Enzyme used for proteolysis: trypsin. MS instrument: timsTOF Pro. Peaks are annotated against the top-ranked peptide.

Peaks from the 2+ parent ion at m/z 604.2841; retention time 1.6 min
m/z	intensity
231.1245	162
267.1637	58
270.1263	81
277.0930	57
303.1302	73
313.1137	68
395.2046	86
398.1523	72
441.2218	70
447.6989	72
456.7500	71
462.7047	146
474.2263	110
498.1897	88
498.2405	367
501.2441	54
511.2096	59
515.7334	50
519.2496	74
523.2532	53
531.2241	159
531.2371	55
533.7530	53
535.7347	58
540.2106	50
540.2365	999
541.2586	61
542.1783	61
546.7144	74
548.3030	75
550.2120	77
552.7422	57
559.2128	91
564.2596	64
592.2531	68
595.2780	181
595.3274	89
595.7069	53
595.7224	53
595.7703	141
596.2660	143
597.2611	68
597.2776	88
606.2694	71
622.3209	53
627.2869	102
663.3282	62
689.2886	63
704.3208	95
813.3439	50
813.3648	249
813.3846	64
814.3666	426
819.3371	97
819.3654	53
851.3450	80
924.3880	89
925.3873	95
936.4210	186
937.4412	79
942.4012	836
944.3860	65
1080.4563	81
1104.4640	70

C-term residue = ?
Arginine (R).

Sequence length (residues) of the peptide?
Peptide length = 9 residues.

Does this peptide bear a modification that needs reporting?
No modifications to list.

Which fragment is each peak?
441.2218 y3+, 498.2405 y4+, 627.2869 y5+, 813.3648 y6+, 942.4012 y7+, 540.2365 y8++, 395.2046 b3+, 924.3880 y7-H2O+, 925.3873 y7-NH3+, 462.7047 y7-H2O++, 531.2371 y8-H2O++, 564.2596 b4-NH3+, 595.2780 precursor-H2O++, 595.7703 precursor-NH3++

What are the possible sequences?
KHEWEGHER (confidence 99%)